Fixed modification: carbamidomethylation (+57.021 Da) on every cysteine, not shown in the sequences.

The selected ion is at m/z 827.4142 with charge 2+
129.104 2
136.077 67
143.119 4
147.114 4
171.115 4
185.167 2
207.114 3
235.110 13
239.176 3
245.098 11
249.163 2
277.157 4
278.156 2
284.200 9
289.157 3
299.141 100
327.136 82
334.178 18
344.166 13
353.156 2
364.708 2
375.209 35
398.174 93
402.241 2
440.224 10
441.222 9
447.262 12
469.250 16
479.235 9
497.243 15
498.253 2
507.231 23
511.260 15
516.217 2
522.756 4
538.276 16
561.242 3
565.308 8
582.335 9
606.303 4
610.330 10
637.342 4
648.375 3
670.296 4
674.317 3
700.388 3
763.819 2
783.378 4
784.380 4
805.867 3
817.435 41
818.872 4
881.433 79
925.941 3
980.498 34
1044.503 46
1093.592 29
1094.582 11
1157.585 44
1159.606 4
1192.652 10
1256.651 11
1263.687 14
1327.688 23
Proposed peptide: YYAVLYPM[+15.9949]VYPMK
Confidence: 99%
Mods: oxidation on M8
Elemental formula: C81H116N14O19S2
Calculated mass: 1652.7983 Da
Intensity explained: 90%
Bonds covered: 11 of 12
Protein match: G-protein coupled receptor 161 (GPR161, Q8N6U8)
Protein positions: 126-138
Protein's organism: Homo sapiens
Precursor neutral mass: 1652.814 Da
Matched peaks: 299.141 is a2, 398.174 is b3, 327.136 is b2, 881.433 is y7, 136.077 is imm. Y, 1044.503 is y8, 1157.585 is y9, 817.435 is y7-64, 375.209 is y3, 980.498 is y8-64, 1093.592 is y9-64, 1327.688 is y11, 507.231 is internal-YPM[+15.9949]V, 334.178 is internal-YAV, 469.250 is a4, 538.276 is y4, 497.243 is b4, 1263.687 is y11-64, 235.110 is internal-YA, 344.166 is internal-PM[+15.9949]V, 447.262 is internal-YAVL, 245.098 is internal-PM[+15.9949], 1256.651 is y10, 1192.652 is y10-64, 610.330 is b5, 479.235 is b4-18, 582.335 is a5, 284.200 is internal-AVL, 441.222 is y7(2+), 277.157 is internal-LY, 147.114 is y1, 143.119 is internal-AV-28, 784.380 is y6, 637.342 is y5, 171.115 is internal-AV, 522.756 is y8(2+), 207.114 is internal-YA-28, 278.156 is y2, 249.163 is internal-LY-28, 129.104 is y1-18

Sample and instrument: Derived from Homo sapiens. Proteins were cut into peptides with trypsin. Dissociation method: HCD.